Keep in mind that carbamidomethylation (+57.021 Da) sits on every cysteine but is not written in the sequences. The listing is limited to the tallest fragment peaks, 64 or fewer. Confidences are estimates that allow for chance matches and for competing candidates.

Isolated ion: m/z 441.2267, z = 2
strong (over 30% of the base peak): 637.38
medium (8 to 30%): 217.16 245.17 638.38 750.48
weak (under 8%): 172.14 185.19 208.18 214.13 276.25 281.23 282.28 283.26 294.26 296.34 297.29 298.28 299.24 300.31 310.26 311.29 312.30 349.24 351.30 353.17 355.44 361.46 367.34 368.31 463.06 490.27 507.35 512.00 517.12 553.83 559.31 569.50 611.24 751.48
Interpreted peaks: 217.16: a2+; 245.17: b2+; 310.26: y5-H2O++; 490.27: y4+; 637.38: y5+; 638.38: y5+ isotope; 750.48: y6+; 751.48: y6+ isotope
Ranking: {"MLFDVEK": "high, 98%"}
Modifications: none | Formula: C40H64N8O12S | Monoisotopic mass: 880.4364 Da | Error: +2.7 ppm | Bond coverage: 3 of 6 | Neutral mass: 880.439 Da

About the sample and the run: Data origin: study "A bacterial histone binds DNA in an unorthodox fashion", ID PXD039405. The sample: organism: Bdellovibrio bacteriovorus; material: cells; extract: sucrose gradient top fraction (soluble cytosolic proteins); method: LTQ Orbitrap Velos, CID, 120 min stepped gradient. The digest was prepared with trypsin. Fragmentation used: CID. MS2 resolution: low (0.5 m/z tolerance).